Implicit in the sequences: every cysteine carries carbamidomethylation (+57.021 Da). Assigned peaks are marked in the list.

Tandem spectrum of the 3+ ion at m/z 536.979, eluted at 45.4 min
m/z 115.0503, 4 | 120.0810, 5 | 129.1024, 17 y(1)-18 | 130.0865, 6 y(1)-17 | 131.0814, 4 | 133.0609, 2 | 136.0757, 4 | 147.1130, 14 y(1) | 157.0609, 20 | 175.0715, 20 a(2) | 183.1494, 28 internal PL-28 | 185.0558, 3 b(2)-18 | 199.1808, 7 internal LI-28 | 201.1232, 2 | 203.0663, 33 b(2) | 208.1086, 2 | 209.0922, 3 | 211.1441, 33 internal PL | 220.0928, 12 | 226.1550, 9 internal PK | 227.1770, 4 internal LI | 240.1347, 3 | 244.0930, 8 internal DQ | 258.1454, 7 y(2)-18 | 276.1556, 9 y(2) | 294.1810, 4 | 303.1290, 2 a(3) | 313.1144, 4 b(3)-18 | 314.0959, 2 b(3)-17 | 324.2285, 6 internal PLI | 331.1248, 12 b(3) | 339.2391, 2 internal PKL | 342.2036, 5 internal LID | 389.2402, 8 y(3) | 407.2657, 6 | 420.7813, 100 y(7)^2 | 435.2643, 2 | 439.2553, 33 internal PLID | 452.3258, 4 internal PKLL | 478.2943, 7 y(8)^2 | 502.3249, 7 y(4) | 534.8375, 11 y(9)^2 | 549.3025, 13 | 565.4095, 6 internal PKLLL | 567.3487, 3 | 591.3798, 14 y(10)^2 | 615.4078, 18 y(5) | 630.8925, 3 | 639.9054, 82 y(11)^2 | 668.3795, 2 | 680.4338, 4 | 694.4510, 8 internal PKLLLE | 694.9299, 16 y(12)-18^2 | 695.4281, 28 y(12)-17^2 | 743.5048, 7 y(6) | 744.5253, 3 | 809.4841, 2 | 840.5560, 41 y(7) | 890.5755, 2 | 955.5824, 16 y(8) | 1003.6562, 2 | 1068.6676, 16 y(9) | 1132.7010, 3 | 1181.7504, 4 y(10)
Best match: SDQPLIDPKLLLEK (prob. 99%)
Modified residues: none; Molecular formula: C73H125N17O23; Matched intensity: 85%; Bond coverage: 12 of 13; Stretches of unproven order: S1-D2

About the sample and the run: Experimental condition: run type: standard. Fragmentation = HCD. Origin: chemical peptide synthesis.